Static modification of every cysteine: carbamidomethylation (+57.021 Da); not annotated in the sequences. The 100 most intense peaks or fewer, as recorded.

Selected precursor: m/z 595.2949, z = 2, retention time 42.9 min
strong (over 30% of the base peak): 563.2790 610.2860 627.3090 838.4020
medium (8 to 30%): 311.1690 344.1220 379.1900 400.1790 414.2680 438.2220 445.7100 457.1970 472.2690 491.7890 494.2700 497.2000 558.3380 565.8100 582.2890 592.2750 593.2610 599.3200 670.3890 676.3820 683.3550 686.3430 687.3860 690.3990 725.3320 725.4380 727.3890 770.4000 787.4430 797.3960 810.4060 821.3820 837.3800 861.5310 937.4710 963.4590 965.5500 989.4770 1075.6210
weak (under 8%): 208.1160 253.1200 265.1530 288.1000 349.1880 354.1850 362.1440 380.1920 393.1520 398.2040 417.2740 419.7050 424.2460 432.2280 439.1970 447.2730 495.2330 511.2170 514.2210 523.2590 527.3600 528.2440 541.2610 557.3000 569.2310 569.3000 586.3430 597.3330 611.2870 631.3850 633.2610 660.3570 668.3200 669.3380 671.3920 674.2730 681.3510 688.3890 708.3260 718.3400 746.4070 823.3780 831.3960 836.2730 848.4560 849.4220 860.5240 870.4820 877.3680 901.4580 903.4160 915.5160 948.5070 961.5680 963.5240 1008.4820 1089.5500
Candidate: AVNDNLPNVSF (very high)
Residues whose order the peaks leave open: A1-D4, P7-N8, S10-F11
Fragment ions:
ion	m/z
y2 +SF	253.12
y5 +PNV	563.28
b4	400.18
b5 +N	514.22
b6 +L	627.31
b8 +PN	838.40
b9 +V	937.47
b5-NH3	497.20
b6-NH3	610.29
b8-NH3	821.38
a8	810.41
internal PNV	311.17
internal PNVS	398.20
b6-NH3 isotope	611.29

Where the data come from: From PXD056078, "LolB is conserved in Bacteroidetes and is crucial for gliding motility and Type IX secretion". Source species: Flavobacterium johnsoniae. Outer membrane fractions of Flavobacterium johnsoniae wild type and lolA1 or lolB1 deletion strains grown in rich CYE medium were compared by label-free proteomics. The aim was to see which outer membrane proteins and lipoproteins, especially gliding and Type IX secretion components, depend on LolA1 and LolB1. Proteins were digested with trypsin. Data were collected on timsTOF Pro.